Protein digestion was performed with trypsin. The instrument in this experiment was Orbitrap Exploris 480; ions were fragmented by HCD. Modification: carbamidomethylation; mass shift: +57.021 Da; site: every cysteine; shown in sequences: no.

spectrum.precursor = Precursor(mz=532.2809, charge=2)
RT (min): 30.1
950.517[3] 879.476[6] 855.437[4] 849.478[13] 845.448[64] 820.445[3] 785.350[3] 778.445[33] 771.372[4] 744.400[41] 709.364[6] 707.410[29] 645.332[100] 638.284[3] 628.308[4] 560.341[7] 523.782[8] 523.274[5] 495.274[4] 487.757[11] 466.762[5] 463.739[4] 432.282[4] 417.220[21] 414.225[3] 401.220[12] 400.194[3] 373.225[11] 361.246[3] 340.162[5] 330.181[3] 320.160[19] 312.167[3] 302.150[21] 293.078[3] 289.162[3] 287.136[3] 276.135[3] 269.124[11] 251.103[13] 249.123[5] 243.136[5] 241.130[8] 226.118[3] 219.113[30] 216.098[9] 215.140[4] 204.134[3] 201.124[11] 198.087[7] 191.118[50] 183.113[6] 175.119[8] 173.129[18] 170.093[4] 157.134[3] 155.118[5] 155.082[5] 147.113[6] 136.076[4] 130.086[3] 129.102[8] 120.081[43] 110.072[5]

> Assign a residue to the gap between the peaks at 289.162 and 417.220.
Peak-to-peak difference 128.058; matches glutamine (Q), residue mass 128.059.

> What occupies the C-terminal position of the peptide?
Residue: arginine (R).

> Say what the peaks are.
175.119 [y1+], 289.162 [y2+], 417.220 [y3+], 645.332 [y5+], 744.400 [y6+], 845.448 [y7+], 219.113 [b2+], 320.160 [b3+], 400.194 [y3-NH3+], 628.308 [y5-NH3+], 414.225 [y7-H2O++], 487.757 [y8-H2O++], 302.150 [b3-H2O+], 401.220 [b4-H2O+], 191.118 [a2+], 523.274 [precursor-H2O++], 173.129 [internal-TV-CO], 183.113 [internal-TV-H2O], 201.124 [internal-TV], 249.123 [internal-FT], 120.081 [immonium F]

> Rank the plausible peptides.
AFTVIDQNR
Reliability: 99%
Other candidates: none

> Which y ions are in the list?
y1, y2, y3, y5, y6 and y7.

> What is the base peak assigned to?
m/z: 645.332 | Ion: y5+ | Description: the last 5 residues (IDQNR), charge 1+

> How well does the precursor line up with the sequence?
theoretical_mz=532.2802; error=+1.4 ppm.

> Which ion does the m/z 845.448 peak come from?
The peak at m/z 845.448 is assigned to y7+, which represents the last 7 residues (TVIDQNR), charge 1+.